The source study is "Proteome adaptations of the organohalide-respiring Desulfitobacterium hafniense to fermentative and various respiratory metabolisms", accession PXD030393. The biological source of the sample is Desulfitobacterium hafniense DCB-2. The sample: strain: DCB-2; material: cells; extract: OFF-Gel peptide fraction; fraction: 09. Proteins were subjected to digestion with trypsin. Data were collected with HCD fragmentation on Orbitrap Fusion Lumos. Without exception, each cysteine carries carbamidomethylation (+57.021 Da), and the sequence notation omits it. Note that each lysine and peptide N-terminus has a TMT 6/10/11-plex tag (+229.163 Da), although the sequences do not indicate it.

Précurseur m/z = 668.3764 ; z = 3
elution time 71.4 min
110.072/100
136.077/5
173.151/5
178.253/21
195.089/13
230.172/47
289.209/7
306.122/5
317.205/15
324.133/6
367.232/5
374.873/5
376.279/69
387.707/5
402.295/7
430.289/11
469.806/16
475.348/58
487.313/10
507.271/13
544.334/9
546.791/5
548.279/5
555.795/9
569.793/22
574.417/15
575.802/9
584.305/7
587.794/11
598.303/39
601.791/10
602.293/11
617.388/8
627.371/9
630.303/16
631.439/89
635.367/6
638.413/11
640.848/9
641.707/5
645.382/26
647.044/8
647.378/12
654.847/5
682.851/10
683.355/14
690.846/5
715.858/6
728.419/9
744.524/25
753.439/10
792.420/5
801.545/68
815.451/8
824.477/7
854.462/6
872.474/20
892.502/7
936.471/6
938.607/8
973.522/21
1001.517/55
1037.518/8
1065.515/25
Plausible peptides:
1. SLGGTM(ox)SGEHGIGVVK (confidence 0.99)
PTMs: oxidation on M6
Chemical formula: C80[13C]8H149N21[15N]2O27S
Mass error: +7.5 ppm
Intensity explained: 74%
Bond coverage: 14 of 15
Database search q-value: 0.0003
Species: Desulfitobacterium hafniense
Order not shown by the fragments: S7-G8
Annotated peaks:
110.072 → immonium H
195.089 → internal HG
230.172 → cleaved tag
289.209 → a1
306.122 → internal GEH-H2O
317.205 → b1
324.133 → internal GEH
376.279 → y1
402.295 → a2
430.289 → b2
469.806 → y7++
475.348 → y2
487.313 → b3
544.334 → b4
574.417 → y3
601.791 → b10++
602.293 → b10++ M+1
617.388 → a5
627.371 → b5-H2O
630.303 → b11++
631.439 → y4
645.382 → b5
647.044 → precursor-CH4SO+++
647.378 → precursor-CH4SO+++ M+1
728.419 → b6-CH4SO
744.524 → y5
792.420 → b6
801.545 → y6
815.451 → b7-CH4SO
872.474 → b8-CH4SO
936.471 → b8
938.607 → y7
1001.517 → b9-CH4SO
1037.518 → a9
1065.515 → b9